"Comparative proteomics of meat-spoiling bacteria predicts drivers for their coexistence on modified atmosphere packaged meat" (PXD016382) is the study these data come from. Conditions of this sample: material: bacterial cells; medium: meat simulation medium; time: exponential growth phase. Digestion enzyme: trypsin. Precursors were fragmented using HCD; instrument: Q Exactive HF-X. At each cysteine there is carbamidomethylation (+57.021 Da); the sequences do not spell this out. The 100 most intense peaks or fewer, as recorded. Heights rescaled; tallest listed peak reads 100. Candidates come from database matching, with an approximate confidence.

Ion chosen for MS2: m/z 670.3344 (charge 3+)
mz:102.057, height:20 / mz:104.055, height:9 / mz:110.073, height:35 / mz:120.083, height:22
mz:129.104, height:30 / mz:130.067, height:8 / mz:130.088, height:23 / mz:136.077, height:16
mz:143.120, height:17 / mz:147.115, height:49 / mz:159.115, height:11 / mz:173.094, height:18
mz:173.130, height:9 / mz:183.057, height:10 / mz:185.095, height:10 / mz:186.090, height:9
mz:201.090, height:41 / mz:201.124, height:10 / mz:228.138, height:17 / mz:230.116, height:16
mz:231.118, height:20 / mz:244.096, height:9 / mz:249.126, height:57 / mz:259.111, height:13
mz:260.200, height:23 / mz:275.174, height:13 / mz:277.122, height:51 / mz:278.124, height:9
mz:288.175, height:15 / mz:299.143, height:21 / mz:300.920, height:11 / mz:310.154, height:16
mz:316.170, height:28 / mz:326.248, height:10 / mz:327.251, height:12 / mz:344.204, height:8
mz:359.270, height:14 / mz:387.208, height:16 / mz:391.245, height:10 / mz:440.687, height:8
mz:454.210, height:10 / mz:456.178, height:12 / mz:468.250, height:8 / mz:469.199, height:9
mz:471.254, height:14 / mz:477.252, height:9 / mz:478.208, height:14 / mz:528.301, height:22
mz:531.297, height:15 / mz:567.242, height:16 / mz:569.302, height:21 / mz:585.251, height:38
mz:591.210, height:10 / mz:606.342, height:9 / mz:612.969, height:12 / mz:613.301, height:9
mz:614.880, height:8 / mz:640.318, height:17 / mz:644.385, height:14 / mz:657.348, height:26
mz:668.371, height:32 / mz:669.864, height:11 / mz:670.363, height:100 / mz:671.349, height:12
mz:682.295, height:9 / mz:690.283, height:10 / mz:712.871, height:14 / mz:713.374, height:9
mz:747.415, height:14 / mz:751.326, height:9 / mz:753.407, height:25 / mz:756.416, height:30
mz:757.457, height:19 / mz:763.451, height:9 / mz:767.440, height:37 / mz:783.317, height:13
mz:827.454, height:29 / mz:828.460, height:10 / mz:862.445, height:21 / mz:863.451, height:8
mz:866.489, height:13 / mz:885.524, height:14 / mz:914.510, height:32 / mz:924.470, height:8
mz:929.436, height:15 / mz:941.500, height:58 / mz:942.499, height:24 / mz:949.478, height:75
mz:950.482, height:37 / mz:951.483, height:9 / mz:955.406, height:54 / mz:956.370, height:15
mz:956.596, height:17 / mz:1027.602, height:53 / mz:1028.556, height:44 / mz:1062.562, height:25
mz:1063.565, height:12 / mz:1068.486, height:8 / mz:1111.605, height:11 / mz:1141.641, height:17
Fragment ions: 102.057 (immonium E), 104.055 (immonium M), 110.073 (immonium H), 129.104 (y1-H2O), 130.088 (y1-NH3), 147.115 (y1), 173.094 (b2), 260.200 (y2), 310.154 (b3), 391.245 (y3), 440.687 (b9-H2O 2+), 454.210 (b5), 469.199 (b10-H2O 2+), 471.254 (y8 2+), 478.208 (b10 2+), 528.301 (y4), 567.242 (b6-H2O), 585.251 (b6), 612.969 (y17 3+), 613.301 (y17 3+ 13C), 640.318 (y5-NH3), 657.348 (y5), 712.871 (y13 2+), 713.374 (y13 2+ 13C), 751.326 (b8-H2O), 756.416 (y6), 827.454 (y7), 828.460 (y7 13C), 924.470 (y8-NH3), 941.500 (y8), 942.499 (y8 13C), 955.406 (b10), 1068.486 (b11), 1111.605 (y10)
Call: TAHGSMPSEGINAVEHMLK (0.99)
Modifications: none; Chemical formula: C84H137N25O28S2; Error: +15.3 ppm; Explained intensity: 35%; Backbone bonds with an ion: 14 of 18; Precursor neutral mass: 2007.981 Da